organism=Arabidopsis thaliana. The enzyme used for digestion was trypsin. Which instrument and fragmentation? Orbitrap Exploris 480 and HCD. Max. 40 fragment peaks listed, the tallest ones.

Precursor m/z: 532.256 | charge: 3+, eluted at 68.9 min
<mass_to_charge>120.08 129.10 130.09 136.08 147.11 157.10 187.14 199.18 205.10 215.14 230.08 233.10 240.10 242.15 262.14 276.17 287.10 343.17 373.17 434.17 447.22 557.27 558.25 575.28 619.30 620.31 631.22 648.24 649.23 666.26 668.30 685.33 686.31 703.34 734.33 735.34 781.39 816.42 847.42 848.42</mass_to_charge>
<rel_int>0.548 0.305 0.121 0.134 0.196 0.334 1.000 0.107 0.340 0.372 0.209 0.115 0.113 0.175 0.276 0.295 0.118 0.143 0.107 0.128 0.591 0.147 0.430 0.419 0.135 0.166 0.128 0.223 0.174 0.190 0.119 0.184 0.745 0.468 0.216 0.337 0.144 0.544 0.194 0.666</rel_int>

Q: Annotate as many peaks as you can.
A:
120.08: immonium F
129.10: y1-H2O
130.09: y1-NH3
147.11: y1
205.10: a2
230.08: int(ND)
233.10: b2
242.15: int(LQ)
262.14: y2
287.10: int(NDG)
343.17: y6-H2O 2+
373.17: y3-NH3
434.17: int(NDGF)
447.22: y4
557.27: y5-H2O
558.25: y5-NH3
575.28: y5
648.24: b6-H2O
649.23: b6-NH3
666.26: b6
685.33: y6-H2O
686.31: y6-NH3
703.34: y6
816.42: y7

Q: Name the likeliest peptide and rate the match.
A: TMNDGFILQQGQDK, probability 0.99